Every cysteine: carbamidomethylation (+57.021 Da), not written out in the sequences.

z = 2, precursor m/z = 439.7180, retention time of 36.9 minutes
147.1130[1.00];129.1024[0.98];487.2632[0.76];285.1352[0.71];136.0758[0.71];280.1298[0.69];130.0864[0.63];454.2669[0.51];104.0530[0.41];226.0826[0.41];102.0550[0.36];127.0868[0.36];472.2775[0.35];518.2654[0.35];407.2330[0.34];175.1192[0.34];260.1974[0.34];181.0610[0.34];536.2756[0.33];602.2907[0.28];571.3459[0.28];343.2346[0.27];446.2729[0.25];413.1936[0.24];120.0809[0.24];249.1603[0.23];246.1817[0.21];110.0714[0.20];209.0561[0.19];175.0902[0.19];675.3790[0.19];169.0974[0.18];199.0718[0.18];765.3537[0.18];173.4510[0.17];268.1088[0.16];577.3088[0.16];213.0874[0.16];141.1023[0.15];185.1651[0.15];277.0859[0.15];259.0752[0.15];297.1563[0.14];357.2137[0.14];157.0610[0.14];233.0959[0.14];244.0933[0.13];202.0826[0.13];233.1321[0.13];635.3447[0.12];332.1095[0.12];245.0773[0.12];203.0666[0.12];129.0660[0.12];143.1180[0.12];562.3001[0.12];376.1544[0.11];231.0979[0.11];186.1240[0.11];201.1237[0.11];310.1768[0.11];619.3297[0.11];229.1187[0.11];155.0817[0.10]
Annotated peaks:
| m/z | ion |
|---|---|
| 147.11 | y1 +K |
| 260.20 | y2 +L |
| 407.23 | y3 +M[Oxidation] |
| 536.28 | y4 +E |
| 635.34 | y5 +V |
| 244.09 | b2 +EN |
| 129.10 | y1-H2O |
| 130.09 | y1-NH3 |
| 343.23 | y3-CH4SO |
| 472.28 | y4-CH4SO |
| 518.27 | y4-H2O |
| 571.35 | y5-CH4SO |
| 226.08 | b2-H2O |
| 102.06 | a1 |
| 376.15 | internal-VEM[Oxidation] |
| 104.05 | immonium M |
Match: ENVEM[Oxidation]LK
Probability correct: 99%
Modified residues: oxidation on M5
Molecular formula: C36H63N9O14S
Theoretical neutral mass: 877.4215 Da
Precursor mass error: -0.1 ppm
Protein's organism: Fusobacterium nucleatum
Order taken from the database: E1-N2

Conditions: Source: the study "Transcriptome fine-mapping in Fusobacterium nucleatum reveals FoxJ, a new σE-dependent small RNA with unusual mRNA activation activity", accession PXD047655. The sample was obtained from Fusobacterium nucleatum subsp. nucleatum ATCC 23726. Recorded for this sample: strain: ATCC 23726; material: cells; genome: NZ_CP028109.1. The proteins had been digested by trypsin. The instrument in this experiment was Orbitrap Fusion; ions were fragmented by HCD.